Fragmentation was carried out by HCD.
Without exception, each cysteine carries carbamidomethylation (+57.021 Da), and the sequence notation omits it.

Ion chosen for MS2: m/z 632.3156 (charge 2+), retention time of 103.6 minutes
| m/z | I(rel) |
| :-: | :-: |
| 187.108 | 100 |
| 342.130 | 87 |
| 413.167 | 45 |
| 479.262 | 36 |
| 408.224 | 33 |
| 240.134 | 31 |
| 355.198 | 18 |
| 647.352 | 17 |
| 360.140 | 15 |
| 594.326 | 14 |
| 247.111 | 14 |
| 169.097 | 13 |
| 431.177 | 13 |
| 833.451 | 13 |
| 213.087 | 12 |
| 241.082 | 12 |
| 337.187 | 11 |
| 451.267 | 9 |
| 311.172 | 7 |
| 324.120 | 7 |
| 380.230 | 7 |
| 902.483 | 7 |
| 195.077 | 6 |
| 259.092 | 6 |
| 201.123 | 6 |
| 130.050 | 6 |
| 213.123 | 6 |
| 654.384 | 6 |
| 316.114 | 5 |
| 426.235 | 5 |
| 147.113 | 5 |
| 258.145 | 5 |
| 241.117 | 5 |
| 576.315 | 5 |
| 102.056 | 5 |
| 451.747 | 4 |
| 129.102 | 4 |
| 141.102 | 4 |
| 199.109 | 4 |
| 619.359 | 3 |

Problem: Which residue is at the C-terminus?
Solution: The residue is alanine (A).

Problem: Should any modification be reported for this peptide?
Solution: Yes, specifically acetylation on the N-terminus.

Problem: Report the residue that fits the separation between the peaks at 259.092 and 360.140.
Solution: The observed gap, 101.048, agrees with the residue mass of threonine (T), 101.048.

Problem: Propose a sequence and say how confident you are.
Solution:
#1 [Acetyl]-SETAPAAPAAPAPA [0.99]

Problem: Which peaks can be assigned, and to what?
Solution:
- 102.056: a1
- 130.050: b1
- 169.097: y2-H2O
- 187.108: y2
- 240.134: y3-H2O
- 241.082: b2-H2O
- 258.145: y3
- 259.092: b2
- 311.172: internal APAA
- 337.187: y4-H2O
- 342.130: b3-H2O
- 355.198: y4
- 360.140: b3
- 408.224: internal PAAPA
- 413.167: b4-H2O
- 426.235: y5
- 431.177: b4
- 479.262: internal PAAPAA
- 594.326: y7
- 833.451: y10

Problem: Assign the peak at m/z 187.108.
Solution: You are looking at y2 at m/z 187.108, which corresponds to the last 2 residues (PA), charge 1+.

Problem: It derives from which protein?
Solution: Histone H1.4 (H1-4, P10412), residues 2 to 15.

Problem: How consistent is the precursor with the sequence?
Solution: Calculated m/z: 632.3144; error: +1.9 ppm.

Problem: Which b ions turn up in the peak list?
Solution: b1, b2, b3 and b4.